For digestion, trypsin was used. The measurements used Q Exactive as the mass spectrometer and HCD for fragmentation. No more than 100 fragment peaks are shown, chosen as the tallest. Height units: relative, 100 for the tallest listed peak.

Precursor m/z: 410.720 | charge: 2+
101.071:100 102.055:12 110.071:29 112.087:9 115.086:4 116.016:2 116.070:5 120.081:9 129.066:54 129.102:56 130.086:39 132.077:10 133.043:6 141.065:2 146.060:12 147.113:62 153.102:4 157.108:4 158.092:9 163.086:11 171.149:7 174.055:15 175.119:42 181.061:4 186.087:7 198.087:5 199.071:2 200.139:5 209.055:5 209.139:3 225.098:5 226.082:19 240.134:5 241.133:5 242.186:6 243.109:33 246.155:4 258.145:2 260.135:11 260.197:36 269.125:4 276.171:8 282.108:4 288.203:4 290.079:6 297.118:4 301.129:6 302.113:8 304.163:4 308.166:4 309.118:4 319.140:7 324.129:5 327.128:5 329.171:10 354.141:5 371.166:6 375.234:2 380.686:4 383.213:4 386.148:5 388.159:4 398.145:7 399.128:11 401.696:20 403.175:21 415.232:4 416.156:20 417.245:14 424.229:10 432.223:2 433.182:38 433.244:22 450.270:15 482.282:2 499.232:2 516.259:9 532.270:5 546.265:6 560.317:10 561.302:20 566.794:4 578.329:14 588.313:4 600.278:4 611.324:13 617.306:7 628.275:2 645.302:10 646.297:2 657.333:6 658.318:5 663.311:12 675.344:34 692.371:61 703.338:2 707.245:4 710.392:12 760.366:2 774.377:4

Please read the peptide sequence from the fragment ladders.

Taking the precursor at m/z 410.720 with its charge of 2+, we get a neutral mass of 819.425 Da.

y series read C-terminus first; origin at water plus a proton (19.018):
y1 147.113: +128.095 = K
y2 260.197: +113.084 = L/I
y3 450.270: +190.073 = W(+3.99)
y4 578.329: +128.059 = Q
y5 692.371: +114.042 = N
Delta (MH+ - last y): 128.06 = tentatively Q, or A + G, order unknown

b series read N-terminus first; origin at a proton (1.007):
b ion 129.066: +128.059 = tentatively Q, or A + G, order unknown
b ion 243.109: +114.043 = N
b ion 371.166: +128.057 = Q
From the last b ion up to MH+ less water: 431.26 = a gap of unknown composition

Sequence with mass gaps: [gap 128.059]NQW(+3.99)LK. L stands for leucine or isoleucine, which have the same mass.

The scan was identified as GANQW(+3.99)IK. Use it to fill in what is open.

GA accounts for the 128.059 gap (calc. 128.059).
Its calculated mass is 819.424 Da, and the precursor gives 819.425.

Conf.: probable
Peaks accounted for: 101.071: a2; 129.066: b2; 129.102: y1-H2O; 130.086: y1-NH3; 147.113: y1; 158.092: int AN-CO; 186.087: int AN; 225.098: b3-H2O; 226.082: b3-NH3; 242.186: y2-H2O; 243.109: b3; 260.197: y2; 276.171: int W(+3.99)I-CO; 304.163: int W(+3.99)I; 319.140: int QW(+3.99); 354.141: b4-NH3; 371.166: b4; 432.223: int QW(+3.99)I; 433.182: int NQW(+3.99); 433.244: y3-NH3; 450.270: y3; 546.265: int NQW(+3.99)I; 560.317: y4-H2O; 561.302: y4-NH3; 578.329: y4; 675.344: y5-NH3; 692.371: y5